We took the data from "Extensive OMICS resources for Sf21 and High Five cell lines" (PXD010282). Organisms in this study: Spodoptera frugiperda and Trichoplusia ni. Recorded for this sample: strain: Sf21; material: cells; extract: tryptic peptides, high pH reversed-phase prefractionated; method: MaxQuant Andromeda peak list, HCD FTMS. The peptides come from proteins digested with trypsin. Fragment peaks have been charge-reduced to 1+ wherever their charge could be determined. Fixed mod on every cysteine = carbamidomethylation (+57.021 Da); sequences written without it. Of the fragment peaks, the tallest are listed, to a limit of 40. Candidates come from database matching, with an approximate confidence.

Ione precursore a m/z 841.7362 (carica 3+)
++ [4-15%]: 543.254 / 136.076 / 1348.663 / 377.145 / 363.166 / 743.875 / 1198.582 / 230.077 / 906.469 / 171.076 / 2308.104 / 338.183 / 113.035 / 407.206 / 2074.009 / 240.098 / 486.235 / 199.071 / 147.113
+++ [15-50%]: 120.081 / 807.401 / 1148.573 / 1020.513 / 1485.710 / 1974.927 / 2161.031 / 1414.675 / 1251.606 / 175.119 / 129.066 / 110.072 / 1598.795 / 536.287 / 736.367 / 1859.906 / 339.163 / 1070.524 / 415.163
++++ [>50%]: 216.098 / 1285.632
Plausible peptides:
- TNFSVDNFLAEHQNVASLETMR (firm)
Formula: C108H167N31O37S; Theoretical neutral mass: 2522.1860 Da; Intensity explained: 71%; Bond coverage: 16 of 21
What each peak is: 175.12 (y1) | 407.21 (y3) | 736.37 (y6) | 807.40 (y7) | 906.47 (y8) | 1020.51 (y9) | 1148.57 (y10) | 1285.63 (y11) | 1414.68 (y12) | 1485.71 (y13) | 1598.80 (y14) | 1859.91 (y16) | 1974.93 (y17) | 2074.01 (y18) | 2161.03 (y19) | 2308.10 (y20) | 216.10 (b2) | 363.17 (b3) | 199.07 (b2-17) | 230.08 (int DN) | 377.15 (int DNF) | 110.07 (imm. H) | 120.08 (imm. F)